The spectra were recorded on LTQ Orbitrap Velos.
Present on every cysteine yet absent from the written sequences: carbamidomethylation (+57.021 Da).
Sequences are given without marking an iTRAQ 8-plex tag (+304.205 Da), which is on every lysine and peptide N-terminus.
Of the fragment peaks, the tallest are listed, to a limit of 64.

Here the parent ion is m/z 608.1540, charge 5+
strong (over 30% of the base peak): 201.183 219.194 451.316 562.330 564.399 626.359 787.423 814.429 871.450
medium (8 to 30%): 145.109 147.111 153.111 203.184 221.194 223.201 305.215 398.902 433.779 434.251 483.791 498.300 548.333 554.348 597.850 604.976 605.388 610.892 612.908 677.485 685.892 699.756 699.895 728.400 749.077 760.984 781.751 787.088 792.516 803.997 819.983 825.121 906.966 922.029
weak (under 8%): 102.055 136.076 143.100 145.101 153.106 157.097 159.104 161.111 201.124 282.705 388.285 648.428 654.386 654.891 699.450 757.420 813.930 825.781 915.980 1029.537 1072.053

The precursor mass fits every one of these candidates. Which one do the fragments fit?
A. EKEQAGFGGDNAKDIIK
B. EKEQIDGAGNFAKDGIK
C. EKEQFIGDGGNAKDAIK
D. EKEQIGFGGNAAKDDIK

EKEQAGFGGDNAKDIIK (A). b and y ions matched in the spectrum: 23 for A, 8 for B, 8 for C and 8 for D.

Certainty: confident
Peak identities:
| m/z | ion |
|---|---|
| 451.316 | y(1) |
| 564.399 | y(2) |
| 282.705 | y(2)(2+) |
| 677.485 | y(3) |
| 792.516 | y(4) |
| 612.908 | y(5)(2+) |
| 648.428 | y(6)(2+) |
| 819.983 | y(10)(2+) |
| 922.029 | y(12)(2+) |
| 434.251 | b(1) |
| 433.779 | b(2)(2+) |
| 498.300 | b(3)(2+) |
| 562.330 | b(4)(2+) |
| 597.850 | b(5)(2+) |
| 626.359 | b(6)(2+) |
| 699.895 | b(7)(2+) |
| 728.400 | b(8)(2+) |
| 814.429 | b(10)(2+) |
| 871.450 | b(11)(2+) |
| 906.966 | b(12)(2+) |
| 749.077 | b(13)(3+) |
| 787.423 | b(14)(3+) |
| 825.121 | b(15)(3+) |
| 548.333 | int. KD |
| 102.055 | imm. E |
| 305.215 | intact tag |